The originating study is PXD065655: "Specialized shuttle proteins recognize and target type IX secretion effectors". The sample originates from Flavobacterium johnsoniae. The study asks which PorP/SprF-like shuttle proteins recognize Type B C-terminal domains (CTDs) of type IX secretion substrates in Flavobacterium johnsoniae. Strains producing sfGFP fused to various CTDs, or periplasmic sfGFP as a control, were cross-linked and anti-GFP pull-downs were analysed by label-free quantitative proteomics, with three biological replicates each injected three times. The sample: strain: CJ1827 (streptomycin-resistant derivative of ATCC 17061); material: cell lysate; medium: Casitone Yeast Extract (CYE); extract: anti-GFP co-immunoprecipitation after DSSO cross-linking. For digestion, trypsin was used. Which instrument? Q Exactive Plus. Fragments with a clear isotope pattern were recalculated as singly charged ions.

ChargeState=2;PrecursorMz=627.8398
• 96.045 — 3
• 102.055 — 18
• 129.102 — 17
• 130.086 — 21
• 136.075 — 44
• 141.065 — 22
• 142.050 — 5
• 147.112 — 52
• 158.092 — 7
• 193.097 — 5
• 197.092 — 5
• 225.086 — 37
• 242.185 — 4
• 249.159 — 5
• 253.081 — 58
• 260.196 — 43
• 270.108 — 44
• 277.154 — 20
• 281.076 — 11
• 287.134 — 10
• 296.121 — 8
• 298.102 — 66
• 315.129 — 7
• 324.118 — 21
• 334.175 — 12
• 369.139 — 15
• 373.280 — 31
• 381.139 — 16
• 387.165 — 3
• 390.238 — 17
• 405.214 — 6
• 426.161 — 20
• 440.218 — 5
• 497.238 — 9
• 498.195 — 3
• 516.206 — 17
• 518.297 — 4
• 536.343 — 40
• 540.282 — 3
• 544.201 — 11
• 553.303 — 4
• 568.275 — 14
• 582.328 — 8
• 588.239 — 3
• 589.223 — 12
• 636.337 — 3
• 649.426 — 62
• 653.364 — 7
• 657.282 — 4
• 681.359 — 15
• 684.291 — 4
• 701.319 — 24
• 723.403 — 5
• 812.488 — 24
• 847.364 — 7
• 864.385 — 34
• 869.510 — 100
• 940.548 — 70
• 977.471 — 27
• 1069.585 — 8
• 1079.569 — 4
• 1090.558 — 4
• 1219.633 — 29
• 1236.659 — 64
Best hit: QE(+57.02)AGYLYLIK - 80%; alternatively (+57.02)-QEAGYLYLIK - 5%; alternatively other - 15%
Positional isomers that this scan does not fully resolve.
Source protein: Conserved repeat domain protein (Fjoh_3952, A5FCV7)
Species: Flavobacterium johnsoniae
Peaks accounted for, taking the likeliest candidate:
* 129.102 = y1-H2O+
* 130.086 = y1-NH3+
* 136.075 = Imm-Y
* 147.112 = y1+
* 242.185 = y2-H2O+
* 249.159 = int. YL-CO
* 260.196 = y2+
* 277.154 = int. YL
* 287.134 = a2+
* 298.102 = b2-NH3+
* 315.129 = b2+
* 334.175 = int. GYL
* 369.139 = b3-NH3+
* 373.280 = y3+
* 390.238 = int. LYL
* 405.214 = int. AGYL
* 426.161 = b4-NH3+
* 440.218 = int. YLY
* 497.238 = int. GYLY
* 536.343 = y4+
* 553.303 = int. YLYL
* 588.239 = b5-H2O+
* 589.223 = b5-NH3+
* 649.426 = y5+
* 701.319 = b6-H2O+
* 812.488 = y6+
* 864.385 = b7-H2O+
* 869.510 = y7+
* 940.548 = y8+
* 977.471 = b8-H2O+
* 1090.558 = b9-H2O+